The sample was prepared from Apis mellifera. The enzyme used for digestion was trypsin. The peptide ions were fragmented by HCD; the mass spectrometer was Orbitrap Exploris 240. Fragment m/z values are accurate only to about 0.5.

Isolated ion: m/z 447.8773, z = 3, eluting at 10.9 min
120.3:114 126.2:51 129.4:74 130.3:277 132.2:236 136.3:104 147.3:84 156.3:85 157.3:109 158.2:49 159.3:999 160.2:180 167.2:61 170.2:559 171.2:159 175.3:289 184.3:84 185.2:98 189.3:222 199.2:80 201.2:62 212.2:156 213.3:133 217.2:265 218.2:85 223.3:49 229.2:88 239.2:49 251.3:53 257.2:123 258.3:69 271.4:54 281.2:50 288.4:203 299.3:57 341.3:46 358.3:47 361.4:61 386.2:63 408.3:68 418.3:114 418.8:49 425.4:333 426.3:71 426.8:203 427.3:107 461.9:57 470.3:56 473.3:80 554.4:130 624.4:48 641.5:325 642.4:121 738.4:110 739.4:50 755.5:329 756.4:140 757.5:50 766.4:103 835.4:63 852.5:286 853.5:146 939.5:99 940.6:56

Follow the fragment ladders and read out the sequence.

For precursor m/z 447.8773 and charge 3+: neutral mass 1340.610 Da.

The y series is read from the C-terminus and starts from water plus a proton (19.018):
y1 175.3: +156.3 = R
y2 288.4: +113.1 = L/I
y3 425.4: +137.0 = H
y4 554.4: +129.0 = E
y5 641.5: +87.1 = S
y6 755.5: +114.0 = N
y7 852.5: +97.0 = P
y8 939.5: +87.0 = S
Spacing between the final y ion and MH+: 402.1 = an unassigned stretch

What the steps support is (402.1 Da)SPNSEHLR; they leave the rest open. Mass does not tell L from I, so L stands for either.

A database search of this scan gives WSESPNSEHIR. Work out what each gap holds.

WSE accounts for the 402.1 gap (calc. 402.154).
The peptide's calculated mass is 1340.611 Da.

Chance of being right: 99%
Explained peaks: immonium W (159.3), y3 (425.4), y6 (755.5), y5 (641.5), y1 (175.3), y7 (852.5), y7++ (426.8), y2 (288.4), y7 isotope (853.5), y6 isotope (756.4), y4 (554.4), y5 isotope (642.4), y6-NH3 (738.4), y1-H2O (157.3), y8 (939.5), y3 isotope (426.3), y3-NH3 (408.3), y8++ (470.3), y8 isotope (940.6), y2-NH3 (271.4), y6-NH3 isotope (739.4), y5-NH3 (624.4)